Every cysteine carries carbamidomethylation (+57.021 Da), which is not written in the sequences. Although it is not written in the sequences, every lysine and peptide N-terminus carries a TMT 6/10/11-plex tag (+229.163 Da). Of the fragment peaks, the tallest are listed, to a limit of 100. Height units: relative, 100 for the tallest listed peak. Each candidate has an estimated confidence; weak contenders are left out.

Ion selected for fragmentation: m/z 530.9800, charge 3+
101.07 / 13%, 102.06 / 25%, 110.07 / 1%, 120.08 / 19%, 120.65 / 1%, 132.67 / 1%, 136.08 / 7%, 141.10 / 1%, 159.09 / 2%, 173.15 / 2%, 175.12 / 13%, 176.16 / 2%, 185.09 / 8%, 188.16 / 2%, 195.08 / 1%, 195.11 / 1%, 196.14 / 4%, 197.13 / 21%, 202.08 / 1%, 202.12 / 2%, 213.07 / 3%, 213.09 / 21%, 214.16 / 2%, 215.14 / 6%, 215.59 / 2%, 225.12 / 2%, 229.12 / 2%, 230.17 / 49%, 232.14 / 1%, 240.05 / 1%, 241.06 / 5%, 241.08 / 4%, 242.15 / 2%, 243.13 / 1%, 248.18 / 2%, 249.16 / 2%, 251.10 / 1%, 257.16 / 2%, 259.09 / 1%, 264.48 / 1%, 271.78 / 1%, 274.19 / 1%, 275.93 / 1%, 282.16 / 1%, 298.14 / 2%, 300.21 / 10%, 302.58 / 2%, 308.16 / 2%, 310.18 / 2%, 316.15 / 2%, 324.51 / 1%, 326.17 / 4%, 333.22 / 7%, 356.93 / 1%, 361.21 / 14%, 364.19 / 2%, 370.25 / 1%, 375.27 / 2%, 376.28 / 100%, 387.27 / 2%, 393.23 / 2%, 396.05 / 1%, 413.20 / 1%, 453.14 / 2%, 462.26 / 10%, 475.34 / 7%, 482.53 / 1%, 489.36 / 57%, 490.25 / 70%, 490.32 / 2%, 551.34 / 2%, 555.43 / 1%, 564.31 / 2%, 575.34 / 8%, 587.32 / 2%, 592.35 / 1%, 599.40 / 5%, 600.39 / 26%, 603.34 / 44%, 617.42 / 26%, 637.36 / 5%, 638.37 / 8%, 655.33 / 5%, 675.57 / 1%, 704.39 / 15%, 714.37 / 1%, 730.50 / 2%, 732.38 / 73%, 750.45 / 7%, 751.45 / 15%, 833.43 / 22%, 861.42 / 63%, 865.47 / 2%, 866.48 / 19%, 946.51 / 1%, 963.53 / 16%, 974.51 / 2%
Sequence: MELQ[+0.9840]EIQLK
ID confidence: 50%
Alternatives: MEIQ[+0.9840]EIQLK (50%)
I/L variants: identical fragment masses.
Peak assignments (top candidate): 376.28 y_1 +K, 489.36 y_2 +L, 617.42 y_3 +Q, 730.50 y_4 +I, 551.34 y_7^2 +LQ[+0.9840]E, 361.21 b_1 +M, 490.25 b_2 +E, 603.34 b_3 +L, 732.38 b_4 +Q[+0.9840], 861.42 b_5 +E, 974.51 b_6 +I, 599.40 y_3-H2O, 600.39 y_3-NH3, 714.37 b_4-H2O, 333.22 a_1, 462.26 a_2, 575.34 a_3, 704.39 a_4, 833.43 a_5, 214.16 IQ-CO internal, 215.14 EL-CO internal, 225.12 EL-H2O internal, 241.08 Q[+0.9840]E-H2O internal, 242.15 IQ internal, 243.13 EL internal, 259.09 Q[+0.9840]E internal, 101.07 Q immonium, 102.06 E immonium, 230.17 whole tag

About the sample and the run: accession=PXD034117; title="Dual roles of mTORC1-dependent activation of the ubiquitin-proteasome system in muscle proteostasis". Sample origin: Mus musculus. Peptides were produced with trypsin as the protease. The instrument in this experiment was Q Exactive HF.